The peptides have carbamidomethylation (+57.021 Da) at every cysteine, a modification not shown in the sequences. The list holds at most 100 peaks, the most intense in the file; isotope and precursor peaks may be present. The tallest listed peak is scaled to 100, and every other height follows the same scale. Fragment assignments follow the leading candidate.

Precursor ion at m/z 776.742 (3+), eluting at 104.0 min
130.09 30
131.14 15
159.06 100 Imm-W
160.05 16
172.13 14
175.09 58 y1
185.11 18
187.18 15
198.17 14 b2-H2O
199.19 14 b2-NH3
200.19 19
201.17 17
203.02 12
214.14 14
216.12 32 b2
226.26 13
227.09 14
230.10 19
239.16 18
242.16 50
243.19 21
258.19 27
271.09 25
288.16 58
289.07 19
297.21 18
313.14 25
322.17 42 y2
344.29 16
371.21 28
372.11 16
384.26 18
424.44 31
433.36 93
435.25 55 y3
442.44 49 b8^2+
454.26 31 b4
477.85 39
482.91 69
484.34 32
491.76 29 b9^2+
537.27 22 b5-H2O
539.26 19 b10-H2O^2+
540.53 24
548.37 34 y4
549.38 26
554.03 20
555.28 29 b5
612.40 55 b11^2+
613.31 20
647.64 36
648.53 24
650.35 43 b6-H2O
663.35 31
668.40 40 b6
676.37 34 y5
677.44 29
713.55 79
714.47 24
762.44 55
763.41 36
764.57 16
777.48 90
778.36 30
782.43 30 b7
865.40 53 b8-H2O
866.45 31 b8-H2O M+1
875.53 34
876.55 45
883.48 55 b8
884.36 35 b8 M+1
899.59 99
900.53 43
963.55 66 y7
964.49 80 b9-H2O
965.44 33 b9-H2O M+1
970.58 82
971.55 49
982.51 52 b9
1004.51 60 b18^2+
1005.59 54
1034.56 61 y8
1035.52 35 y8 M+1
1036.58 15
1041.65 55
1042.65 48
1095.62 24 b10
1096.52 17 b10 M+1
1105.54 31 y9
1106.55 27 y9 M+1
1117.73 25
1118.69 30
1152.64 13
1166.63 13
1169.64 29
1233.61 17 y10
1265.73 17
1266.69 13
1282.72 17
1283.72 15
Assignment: SQHTTINTVLQAAWTQLLM(+15.99)R (prob. 0.99)
Molecular formula: C101H166N30O31S | Monoisotopic mass: 2327.2056 Da | Matched intensity: 41% | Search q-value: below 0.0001 | Organism: Mycolicibacterium smegmatis

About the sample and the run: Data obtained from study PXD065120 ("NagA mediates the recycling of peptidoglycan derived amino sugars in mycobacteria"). Material from Mycolicibacterium smegmatis was analysed. Sample details: material: whole cells; medium: Middlebrook 7H9; time: mid-exponential phase (OD600 0.8); genotype: nagA deletion mutant. The protein sample was treated with trypsin for digestion. What were the spectra measured on? Orbitrap Fusion. The fragment scans are low resolution (about ±0.5 m/z).